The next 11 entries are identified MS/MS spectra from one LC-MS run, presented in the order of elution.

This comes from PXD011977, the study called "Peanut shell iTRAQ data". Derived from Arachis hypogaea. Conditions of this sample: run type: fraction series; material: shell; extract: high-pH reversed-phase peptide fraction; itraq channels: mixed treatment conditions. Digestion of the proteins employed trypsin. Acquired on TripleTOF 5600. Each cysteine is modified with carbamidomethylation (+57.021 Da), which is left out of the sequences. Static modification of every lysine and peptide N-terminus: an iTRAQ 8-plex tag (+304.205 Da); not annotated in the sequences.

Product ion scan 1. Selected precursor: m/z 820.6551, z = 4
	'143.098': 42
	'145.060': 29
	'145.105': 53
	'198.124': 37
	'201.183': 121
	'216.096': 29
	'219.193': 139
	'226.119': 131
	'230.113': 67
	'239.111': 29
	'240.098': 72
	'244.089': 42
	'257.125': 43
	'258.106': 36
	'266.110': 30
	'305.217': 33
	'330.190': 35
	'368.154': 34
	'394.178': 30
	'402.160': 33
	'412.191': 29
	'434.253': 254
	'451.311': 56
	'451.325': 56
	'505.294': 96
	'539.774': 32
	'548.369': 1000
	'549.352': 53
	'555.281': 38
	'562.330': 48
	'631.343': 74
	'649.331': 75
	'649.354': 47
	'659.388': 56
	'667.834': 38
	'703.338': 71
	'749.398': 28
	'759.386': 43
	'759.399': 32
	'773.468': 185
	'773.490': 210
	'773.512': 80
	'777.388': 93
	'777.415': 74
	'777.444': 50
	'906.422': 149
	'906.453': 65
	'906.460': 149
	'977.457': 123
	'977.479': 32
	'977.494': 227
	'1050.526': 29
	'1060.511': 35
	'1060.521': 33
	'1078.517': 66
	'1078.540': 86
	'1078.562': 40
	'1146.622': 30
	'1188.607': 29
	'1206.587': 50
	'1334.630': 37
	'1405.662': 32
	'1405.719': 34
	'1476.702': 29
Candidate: EAGSQEATQQAAGTNENAADGSNPQPK
Probability: 0.99
Also possible: n/a
Chemical formula: C119[13C]14H215N41[15N]2O53
Calculated mass: 3278.5861 Da
Share of listed intensity explained: 51%
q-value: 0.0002
Labelled peaks: y2 at 548.369, b1 at 434.253, y4 at 773.490, internal PQ at 226.119, b2 at 505.294, b8 at 1078.540, b4-H2O at 631.343, b5 at 777.415, internal TQ at 230.113, b6 at 906.453, y1 at 451.325, b9 at 1206.587, b4 at 649.354, internal QQ at 257.125, internal PQ-CO at 198.124, b10 at 1334.630, cleaved tag at 305.217, internal GSQE at 402.160, b8-H2O at 1060.521, b7 at 977.479, b5-H2O at 759.399, b11 at 1405.662, y8 at 1146.622, b12 at 1476.702, internal GS at 145.060

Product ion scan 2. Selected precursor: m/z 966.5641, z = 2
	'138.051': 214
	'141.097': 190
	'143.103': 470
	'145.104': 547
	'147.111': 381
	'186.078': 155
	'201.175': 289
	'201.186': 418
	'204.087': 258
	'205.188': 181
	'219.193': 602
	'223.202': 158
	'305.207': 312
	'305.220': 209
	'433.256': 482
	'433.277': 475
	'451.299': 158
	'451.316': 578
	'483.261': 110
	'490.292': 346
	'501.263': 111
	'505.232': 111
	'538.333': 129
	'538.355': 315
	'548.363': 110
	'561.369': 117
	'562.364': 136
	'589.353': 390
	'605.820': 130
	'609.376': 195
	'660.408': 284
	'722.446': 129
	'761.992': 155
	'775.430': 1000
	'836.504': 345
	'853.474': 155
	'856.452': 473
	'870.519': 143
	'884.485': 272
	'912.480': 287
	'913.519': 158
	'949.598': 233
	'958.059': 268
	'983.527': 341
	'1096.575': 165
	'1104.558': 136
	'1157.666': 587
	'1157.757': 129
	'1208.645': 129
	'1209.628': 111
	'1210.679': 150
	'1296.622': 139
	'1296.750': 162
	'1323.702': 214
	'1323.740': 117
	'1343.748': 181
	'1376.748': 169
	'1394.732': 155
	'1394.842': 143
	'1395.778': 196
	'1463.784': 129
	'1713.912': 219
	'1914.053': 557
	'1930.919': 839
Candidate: QGVADHAINLASK
Probability: 0.99
Also possible: n/a
Chemical formula: C70[13C]14H142N24[15N]2O25
Calculated mass: 1931.1050 Da
Share of listed intensity explained: 37%
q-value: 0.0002
Labelled peaks: b5 at 775.430, y1 at 451.316, b1 at 433.277, b3 at 589.353, b2 at 490.292, y5 at 836.504, b7 at 983.527, y2 at 538.355, b6 at 912.480, b4 at 660.408, a6 at 884.485, parent-NH3 2+ at 958.059, y6 at 949.598, y3 at 609.376, y10 at 1343.748, b11-H2O at 1376.748, b9 2+ at 605.820, b12-H2O at 1463.784, a3 at 561.369, b10 at 1323.740, b7-H2O 2+ at 483.261

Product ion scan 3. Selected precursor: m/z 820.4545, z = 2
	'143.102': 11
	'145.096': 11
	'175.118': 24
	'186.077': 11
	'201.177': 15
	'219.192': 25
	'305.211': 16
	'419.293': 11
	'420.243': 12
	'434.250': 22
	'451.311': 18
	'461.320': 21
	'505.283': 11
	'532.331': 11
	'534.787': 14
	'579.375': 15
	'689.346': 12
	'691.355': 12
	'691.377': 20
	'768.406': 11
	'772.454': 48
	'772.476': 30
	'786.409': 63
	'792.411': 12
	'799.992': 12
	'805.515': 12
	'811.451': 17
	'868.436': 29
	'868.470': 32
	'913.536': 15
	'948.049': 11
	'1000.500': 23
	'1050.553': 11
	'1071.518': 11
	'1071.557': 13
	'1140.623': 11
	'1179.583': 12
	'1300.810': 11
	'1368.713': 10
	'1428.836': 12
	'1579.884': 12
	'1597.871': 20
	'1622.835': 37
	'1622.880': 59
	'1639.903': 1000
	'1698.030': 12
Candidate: RYEDISVLGQR
Probability: 0.90
Also possible: n/a
Chemical formula: C64[13C]7H118N21[15N]O22
Calculated mass: 1638.8996 Da
Share of listed intensity explained: 64%
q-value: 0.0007
Labelled peaks: parent at 1639.903, y7 at 772.476, b4 at 868.436, y1 at 175.118, b1 at 461.320, parent-H2O 2+ at 811.451, cleaved tag at 305.211, b6 2+ at 534.787, y10 at 1179.583, b6-H2O at 1050.553

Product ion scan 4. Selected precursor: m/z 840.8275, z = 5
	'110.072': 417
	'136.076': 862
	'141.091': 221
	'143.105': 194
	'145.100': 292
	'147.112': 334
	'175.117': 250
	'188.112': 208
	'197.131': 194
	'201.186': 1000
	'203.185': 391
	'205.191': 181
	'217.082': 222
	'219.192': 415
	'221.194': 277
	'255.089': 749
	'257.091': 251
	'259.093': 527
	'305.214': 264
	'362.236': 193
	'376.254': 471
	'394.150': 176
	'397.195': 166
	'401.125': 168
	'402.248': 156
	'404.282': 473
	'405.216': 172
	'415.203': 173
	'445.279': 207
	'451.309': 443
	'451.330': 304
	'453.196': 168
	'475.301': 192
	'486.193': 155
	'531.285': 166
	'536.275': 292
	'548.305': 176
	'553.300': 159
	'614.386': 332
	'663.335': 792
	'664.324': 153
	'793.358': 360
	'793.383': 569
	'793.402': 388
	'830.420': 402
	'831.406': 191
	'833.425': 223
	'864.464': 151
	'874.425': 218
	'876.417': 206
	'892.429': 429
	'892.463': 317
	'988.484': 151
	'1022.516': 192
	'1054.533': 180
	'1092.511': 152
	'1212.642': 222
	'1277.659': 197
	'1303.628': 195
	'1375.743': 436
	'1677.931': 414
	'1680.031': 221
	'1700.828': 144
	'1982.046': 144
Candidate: ACQEVIGYSDTDVAEYLYSSKPDADSLYK
Probability: 0.90
Also possible: n/a
Chemical formula: C165[13C]21H287N42[15N]3O62S
Calculated mass: 4199.1025 Da
Share of listed intensity explained: 19%
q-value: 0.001
Labelled peaks: imm Y at 136.076, b4 at 793.383, b1 at 376.254, y2 at 614.386, b5 at 892.463, b2 at 536.275, cleaved tag at 305.214, y8 at 1212.642, b5-H2O at 874.425, y12 at 1982.046

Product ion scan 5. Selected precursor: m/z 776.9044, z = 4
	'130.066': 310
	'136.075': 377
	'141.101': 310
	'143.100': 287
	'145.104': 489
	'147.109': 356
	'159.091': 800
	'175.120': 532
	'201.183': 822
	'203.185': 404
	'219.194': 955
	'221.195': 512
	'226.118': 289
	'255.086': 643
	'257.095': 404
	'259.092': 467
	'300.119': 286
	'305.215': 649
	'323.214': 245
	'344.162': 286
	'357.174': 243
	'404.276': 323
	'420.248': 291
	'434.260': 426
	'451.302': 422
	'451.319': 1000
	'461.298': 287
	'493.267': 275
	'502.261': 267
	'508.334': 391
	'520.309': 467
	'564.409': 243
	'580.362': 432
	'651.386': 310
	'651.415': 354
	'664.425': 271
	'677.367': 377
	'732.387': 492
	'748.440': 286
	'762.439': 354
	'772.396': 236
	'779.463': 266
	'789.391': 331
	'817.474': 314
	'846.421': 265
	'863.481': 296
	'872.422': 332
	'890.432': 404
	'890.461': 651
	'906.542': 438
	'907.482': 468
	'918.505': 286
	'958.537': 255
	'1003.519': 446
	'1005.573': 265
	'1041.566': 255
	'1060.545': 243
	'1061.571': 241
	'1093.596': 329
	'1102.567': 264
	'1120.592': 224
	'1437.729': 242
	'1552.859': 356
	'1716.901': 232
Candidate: TNPDGTIGVTVSFTESTWQQAEK
Probability: 0.99
Also possible: n/a
Chemical formula: C122[13C]14H214N34[15N]2O46
Calculated mass: 3103.5923 Da
Share of listed intensity explained: 29%
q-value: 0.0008
Labelled peaks: y1 at 451.319, imm W at 159.091, b6 at 890.461, cleaved tag at 305.215, b4 at 732.387, b2 at 520.309, b7 at 1003.519, y2 at 580.362, y4-NH3 at 762.439, b5 at 789.391, y6 at 1093.596, y3 at 651.386, y4 at 779.463, b8 at 1060.545, parent-H2O 4+ at 772.396

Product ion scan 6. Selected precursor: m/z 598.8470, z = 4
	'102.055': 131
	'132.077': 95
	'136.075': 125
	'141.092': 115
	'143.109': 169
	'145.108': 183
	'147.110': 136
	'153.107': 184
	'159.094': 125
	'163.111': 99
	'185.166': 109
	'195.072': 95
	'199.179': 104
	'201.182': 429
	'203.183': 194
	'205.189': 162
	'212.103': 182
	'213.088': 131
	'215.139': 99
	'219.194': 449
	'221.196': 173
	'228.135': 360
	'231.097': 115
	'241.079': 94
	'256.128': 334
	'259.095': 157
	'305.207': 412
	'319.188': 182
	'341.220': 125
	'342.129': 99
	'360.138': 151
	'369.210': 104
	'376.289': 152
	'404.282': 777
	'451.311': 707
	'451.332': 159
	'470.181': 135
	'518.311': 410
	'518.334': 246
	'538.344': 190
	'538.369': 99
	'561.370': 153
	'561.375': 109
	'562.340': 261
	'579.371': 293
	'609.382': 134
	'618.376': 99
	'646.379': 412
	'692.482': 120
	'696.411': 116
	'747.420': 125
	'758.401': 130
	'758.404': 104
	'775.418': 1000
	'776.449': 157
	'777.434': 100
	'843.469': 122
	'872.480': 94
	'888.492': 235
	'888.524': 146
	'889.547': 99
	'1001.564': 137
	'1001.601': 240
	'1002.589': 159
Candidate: VNQELLVQTEELLQK
Probability: 0.99
Also possible: n/a
Chemical formula: C92[13C]14H182N26[15N]2O33
Calculated mass: 2391.3834 Da
Share of listed intensity explained: 40%
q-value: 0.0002
Labelled peaks: b4 at 775.418, b1 at 404.282, y1 at 451.311, b3 at 646.379, y2 at 579.371, y2-NH3 at 562.340, b2 at 518.334, b6 at 1001.601, y2-H2O at 561.370, a1 at 376.289, internal TEE at 360.138, b5 at 888.524, imm E at 102.055, b4-NH3 at 758.401, internal LVQ at 341.220, y9 2+ at 696.411, a3 at 618.376, internal TEE-H2O at 342.129

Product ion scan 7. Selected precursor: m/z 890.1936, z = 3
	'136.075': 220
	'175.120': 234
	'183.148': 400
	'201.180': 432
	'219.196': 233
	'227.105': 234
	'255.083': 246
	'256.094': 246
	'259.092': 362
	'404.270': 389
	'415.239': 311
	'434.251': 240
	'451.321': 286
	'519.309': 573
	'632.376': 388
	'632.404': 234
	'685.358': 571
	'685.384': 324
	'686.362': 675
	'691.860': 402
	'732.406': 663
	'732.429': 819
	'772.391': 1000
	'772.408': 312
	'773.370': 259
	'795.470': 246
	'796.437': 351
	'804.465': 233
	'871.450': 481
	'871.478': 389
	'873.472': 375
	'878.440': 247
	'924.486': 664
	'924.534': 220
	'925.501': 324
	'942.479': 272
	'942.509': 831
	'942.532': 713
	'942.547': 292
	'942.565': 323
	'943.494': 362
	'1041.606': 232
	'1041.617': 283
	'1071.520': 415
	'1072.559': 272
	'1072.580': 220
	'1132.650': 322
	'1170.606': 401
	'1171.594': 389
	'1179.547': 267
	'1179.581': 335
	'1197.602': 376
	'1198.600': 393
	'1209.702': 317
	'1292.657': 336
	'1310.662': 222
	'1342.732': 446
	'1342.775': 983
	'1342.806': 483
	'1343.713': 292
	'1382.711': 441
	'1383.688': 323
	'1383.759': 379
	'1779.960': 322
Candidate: ELGQPLVVSVPISQINTITSLR
Probability: 0.90
Also possible: n/a
Chemical formula: C112[13C]7H206N31[15N]O36
Calculated mass: 2667.5478 Da
Share of listed intensity explained: 16%
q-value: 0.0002
Labelled peaks: y12 at 1342.775, b4 at 732.429, b6 at 942.565, y10 at 1132.650, b9-H2O at 1209.702, b7 at 1041.617, b1 at 434.251, y1 at 175.120, y7 at 804.465, b6-H2O at 924.534

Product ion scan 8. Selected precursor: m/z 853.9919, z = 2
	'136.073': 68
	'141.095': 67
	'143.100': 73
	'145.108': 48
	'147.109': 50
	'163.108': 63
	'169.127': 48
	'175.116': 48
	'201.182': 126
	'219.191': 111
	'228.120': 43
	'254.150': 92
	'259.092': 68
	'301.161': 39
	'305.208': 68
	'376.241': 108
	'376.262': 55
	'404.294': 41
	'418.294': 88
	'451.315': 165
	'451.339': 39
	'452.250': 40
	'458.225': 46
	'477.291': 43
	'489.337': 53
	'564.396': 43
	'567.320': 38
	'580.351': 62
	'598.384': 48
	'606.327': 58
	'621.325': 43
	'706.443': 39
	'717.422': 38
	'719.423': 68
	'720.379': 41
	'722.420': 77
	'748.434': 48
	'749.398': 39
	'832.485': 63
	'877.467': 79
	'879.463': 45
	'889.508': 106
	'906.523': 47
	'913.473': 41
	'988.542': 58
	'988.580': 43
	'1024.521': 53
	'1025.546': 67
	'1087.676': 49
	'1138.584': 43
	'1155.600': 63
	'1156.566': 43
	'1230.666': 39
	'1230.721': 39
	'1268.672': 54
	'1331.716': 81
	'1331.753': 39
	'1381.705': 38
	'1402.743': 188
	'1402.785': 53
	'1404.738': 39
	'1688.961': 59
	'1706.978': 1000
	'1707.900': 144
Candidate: ATELVGIVAMSVGR
Probability: 0.90
Also possible: n/a
Chemical formula: C67[13C]7H131N20[15N]O22S
Calculated mass: 1705.9703 Da
Share of listed intensity explained: 15%
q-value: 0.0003
Labelled peaks: b1 at 376.241, y9 at 889.508, b4 at 719.423, y8 at 832.485, b3 at 606.327, y10 at 988.542, b8 at 1087.676, y1 at 175.116, b7 at 988.580, b2 at 477.291, y12 at 1230.666, y13 at 1331.753

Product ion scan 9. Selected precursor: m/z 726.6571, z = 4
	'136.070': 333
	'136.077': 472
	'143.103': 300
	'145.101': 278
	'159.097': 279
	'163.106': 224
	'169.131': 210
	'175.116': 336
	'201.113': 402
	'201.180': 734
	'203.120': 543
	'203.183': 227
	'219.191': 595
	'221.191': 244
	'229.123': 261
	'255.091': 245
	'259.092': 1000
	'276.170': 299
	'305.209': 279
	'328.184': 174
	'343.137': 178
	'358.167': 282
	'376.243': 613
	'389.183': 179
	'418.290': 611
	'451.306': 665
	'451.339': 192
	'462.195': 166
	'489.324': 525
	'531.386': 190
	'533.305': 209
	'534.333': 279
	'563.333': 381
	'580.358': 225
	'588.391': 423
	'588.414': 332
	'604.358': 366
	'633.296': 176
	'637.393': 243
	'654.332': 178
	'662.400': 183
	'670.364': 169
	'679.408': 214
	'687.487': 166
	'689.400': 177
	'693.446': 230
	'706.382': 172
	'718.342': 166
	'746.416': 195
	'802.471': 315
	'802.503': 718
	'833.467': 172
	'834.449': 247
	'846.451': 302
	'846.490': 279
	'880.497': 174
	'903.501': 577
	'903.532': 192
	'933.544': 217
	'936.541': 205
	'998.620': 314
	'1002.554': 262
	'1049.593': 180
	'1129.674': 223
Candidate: AIVVDPVMVSTSADVLVGPSVLAGFR
Probability: 0.90
Also possible: n/a
Chemical formula: C124[13C]7H219N32[15N]O38S
Calculated mass: 2902.6145 Da
Share of listed intensity explained: 25%
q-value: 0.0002
Labelled peaks: b5 at 802.503, b1 at 376.243, y9 at 903.501, b2 at 489.324, b3 at 588.391, y5 at 563.333, y1 at 175.116, b7 at 998.620, y8 at 846.490, y10 at 1002.554, b8 at 1129.674, y6 at 662.400, internal DVL at 328.184

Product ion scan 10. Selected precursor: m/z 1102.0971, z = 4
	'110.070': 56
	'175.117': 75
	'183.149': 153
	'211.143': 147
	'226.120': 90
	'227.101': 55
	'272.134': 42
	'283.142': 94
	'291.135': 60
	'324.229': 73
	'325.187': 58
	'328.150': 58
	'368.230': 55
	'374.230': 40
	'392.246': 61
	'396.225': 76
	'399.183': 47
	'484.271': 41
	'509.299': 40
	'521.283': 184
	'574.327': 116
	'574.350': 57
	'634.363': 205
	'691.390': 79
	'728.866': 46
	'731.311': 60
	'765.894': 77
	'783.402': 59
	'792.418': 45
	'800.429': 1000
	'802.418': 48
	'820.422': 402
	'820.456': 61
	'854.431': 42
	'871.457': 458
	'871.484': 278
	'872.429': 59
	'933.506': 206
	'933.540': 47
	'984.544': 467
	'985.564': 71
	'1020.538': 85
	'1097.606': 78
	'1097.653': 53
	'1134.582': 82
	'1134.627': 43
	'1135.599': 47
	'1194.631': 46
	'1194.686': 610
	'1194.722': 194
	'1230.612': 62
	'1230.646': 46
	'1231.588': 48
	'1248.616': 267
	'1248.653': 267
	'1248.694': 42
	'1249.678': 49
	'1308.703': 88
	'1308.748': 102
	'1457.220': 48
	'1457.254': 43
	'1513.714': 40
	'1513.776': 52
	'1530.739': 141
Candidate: SELGELSNNPQGLLLEAIHSAGYSGALANPLLAPETALNR
Probability: 0.90
Also possible: n/a
Chemical formula: C186[13C]7H314N53[15N]O63
Calculated mass: 4404.3232 Da
Share of listed intensity explained: 73%
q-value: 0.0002
Labelled peaks: y7 at 800.429, y11 at 1194.686, y9 at 984.544, y8 at 871.457, b5 at 820.422, b9 at 1248.653, b6 at 933.506, b3 at 634.363, b2 at 521.283, internal PL-CO at 183.149, internal PL at 211.143, b12 at 1530.739, y5 at 574.327, y12 at 1308.748, b7 at 1020.538, b8 at 1134.582, b4 at 691.390, parent-H2O 4+ at 1097.606, y1 at 175.117, b9-H2O at 1230.612, b1 at 392.246, y7-NH3 at 783.402, internal PET at 328.150, internal NPL at 325.187, imm H at 110.070, internal PE at 227.101, y10 at 1097.653, b27 2+ at 1513.776, b9-NH3 at 1231.588, b5-H2O at 802.418, internal APET at 399.183, b21-H2O 2+ at 1230.646, b26 2+ at 1457.254, y2-NH3 at 272.134, y8-NH3 at 854.431, y9-NH3 2+ at 484.271, b12-NH3 at 1513.714

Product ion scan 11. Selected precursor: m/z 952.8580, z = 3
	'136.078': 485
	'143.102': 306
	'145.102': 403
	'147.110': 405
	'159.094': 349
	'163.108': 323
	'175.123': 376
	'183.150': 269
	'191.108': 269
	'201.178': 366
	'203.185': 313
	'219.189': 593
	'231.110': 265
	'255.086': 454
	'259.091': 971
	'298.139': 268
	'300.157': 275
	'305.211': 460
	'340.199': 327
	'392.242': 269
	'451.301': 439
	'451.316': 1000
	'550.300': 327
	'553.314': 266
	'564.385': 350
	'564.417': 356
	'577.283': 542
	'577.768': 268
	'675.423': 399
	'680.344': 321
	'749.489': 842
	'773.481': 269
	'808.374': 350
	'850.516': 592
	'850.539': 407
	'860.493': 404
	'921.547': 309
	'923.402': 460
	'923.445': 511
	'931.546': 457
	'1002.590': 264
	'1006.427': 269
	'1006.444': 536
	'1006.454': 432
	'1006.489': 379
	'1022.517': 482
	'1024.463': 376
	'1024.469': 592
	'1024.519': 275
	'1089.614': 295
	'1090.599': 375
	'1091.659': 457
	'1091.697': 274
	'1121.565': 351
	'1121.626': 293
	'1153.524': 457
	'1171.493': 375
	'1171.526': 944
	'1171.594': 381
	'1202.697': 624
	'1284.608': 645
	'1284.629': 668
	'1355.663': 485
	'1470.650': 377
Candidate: LM(+15.99)DNDLVLEQYLSAASPLLAGFR
Probability: 0.90
Also possible: n/a
Chemical formula: C121[13C]7H206N31[15N]O39S
Calculated mass: 2855.5046 Da
Share of listed intensity explained: 15%
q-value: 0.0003
Labelled peaks: y12 at 1202.697, imm Y at 136.078, b6 at 1022.517, y9 at 931.546, y8 at 860.493, y1 at 175.123, b7 at 1121.565, y11 at 1089.614, y7 at 773.481, y10 at 1002.590